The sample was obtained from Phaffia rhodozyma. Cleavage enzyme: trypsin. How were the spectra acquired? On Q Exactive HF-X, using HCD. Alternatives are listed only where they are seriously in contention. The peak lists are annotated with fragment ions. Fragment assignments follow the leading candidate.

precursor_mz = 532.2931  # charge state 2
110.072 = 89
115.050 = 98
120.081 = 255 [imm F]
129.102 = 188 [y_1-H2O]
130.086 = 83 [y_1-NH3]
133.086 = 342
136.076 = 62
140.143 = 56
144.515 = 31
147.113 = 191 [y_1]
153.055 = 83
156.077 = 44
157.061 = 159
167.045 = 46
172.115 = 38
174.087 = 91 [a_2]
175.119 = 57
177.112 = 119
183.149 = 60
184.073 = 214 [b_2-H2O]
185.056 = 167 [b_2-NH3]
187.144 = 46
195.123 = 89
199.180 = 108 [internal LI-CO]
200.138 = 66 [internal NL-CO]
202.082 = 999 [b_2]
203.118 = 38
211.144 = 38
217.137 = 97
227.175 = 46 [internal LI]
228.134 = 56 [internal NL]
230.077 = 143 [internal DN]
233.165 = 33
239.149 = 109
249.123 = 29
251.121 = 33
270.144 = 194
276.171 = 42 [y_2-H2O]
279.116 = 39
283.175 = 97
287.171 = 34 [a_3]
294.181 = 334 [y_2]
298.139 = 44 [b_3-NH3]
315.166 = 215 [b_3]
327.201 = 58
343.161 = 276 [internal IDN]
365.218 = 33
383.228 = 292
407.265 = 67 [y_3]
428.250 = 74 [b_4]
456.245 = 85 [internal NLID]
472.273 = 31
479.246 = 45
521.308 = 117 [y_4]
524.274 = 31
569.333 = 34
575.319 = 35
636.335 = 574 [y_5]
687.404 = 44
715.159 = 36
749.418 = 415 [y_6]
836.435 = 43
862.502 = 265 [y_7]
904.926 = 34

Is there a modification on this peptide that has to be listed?
No, nothing to report.

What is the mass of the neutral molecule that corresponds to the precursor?
Computed: 1062.572 Da. Method: (m/z − 1.00728) × 2.

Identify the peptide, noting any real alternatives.
SNLIDNIFK
Assignment confidence: 0.99

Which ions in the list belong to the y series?
y1, y2, y3, y4, y5, y6 and y7.